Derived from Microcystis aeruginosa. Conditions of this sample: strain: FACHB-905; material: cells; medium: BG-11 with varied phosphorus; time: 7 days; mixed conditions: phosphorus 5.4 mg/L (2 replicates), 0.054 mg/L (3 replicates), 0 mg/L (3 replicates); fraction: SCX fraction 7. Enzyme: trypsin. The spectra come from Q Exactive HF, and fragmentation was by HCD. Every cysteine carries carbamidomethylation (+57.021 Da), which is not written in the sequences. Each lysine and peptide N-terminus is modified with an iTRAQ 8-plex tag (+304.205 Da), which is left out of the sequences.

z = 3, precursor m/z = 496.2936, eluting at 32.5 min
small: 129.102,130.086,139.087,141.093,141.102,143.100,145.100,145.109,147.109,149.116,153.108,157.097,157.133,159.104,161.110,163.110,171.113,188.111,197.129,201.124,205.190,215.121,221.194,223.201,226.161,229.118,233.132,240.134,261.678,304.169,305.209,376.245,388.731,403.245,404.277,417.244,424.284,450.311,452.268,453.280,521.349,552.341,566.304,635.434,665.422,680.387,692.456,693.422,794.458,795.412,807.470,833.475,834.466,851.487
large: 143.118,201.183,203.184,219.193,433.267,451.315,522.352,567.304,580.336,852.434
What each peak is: y1²⁺ = 226.16, y2²⁺ = 261.68, cleaved tag = 305.21, a1 = 424.28, y1 = 451.32, y6-NH3²⁺ = 452.27, y2 = 522.35, b2 = 567.30, y3 = 635.43, b3 = 680.39, y4 = 692.46, b4 = 795.41, b5 = 852.43
Hits:
  FDLDGLAK - 99%
Mods: only the fixed ones
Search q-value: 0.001
Taxon: Microcystis aeruginosa
Precursor neutral mass: 1485.859 Da
Residues the ladder does not order: F1-D2